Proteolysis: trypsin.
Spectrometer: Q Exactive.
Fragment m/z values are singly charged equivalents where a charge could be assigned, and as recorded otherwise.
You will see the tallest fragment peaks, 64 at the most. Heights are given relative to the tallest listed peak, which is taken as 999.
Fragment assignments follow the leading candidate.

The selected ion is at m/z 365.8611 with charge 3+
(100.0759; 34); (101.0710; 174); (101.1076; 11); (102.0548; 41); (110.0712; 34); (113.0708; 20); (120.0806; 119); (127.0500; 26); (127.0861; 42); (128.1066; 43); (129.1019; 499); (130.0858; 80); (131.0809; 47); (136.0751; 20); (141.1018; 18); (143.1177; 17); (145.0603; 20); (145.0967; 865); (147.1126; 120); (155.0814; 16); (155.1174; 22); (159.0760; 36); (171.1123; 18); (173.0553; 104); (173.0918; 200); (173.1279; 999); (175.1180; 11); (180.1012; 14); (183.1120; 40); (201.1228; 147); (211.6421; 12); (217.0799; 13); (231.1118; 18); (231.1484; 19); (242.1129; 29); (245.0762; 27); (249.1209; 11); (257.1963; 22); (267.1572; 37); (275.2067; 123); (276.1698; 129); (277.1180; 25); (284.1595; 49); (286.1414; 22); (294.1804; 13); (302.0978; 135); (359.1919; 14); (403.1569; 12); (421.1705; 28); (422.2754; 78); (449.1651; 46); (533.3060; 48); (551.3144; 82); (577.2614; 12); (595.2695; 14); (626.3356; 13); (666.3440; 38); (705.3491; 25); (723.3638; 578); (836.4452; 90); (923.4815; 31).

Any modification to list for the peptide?
No, none to report.

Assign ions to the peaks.
| m/z | ion |
|---|---|
| 101.11 | Imm-K |
| 102.05 | Imm-E |
| 120.08 | Imm-F |
| 129.10 | y1-H2O |
| 130.09 | y1-NH3 |
| 131.08 | AS-CO internal |
| 143.12 | LG-CO internal |
| 145.06 | GD-CO internal |
| 145.10 | a2 |
| 147.11 | y1 |
| 155.08 | b2-H2O |
| 159.08 | AS internal |
| 171.11 | LG internal |
| 173.06 | GD internal |
| 173.09 | b2 |
| 173.13 | SL-CO internal |
| 183.11 | SL-H2O internal |
| 201.12 | SL internal |
| 211.64 | y3 2+ |
| 217.08 | DE-CO internal |
| 242.11 | b3-H2O |
| 245.08 | DE internal |
| 249.12 | EF-CO internal |
| 257.20 | y2-H2O |
| 267.16 | y4-H2O 2+ |
| 275.21 | y2 |
| 276.17 | FK internal |
| 277.12 | EF internal |
| 286.14 | LGD internal |
| 302.10 | GDE internal |
| 422.28 | y3 |
| 449.17 | GDEF internal |
| 533.31 | y4-H2O |
| 551.31 | y4 |
| 666.34 | y5 |
| 705.35 | y6-H2O |
| 723.36 | y6 |
| 836.45 | y7 |
| 923.48 | y8 |

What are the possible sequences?
TASLGDEFKK (confident, 99%)

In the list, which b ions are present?
b2.

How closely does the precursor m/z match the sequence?
Error +0.6 ppm vs. calculated m/z 365.8609.

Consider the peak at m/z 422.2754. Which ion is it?
Ion y3 is the peak at m/z 422.2754: the last 3 residues (FKK), charge 1+.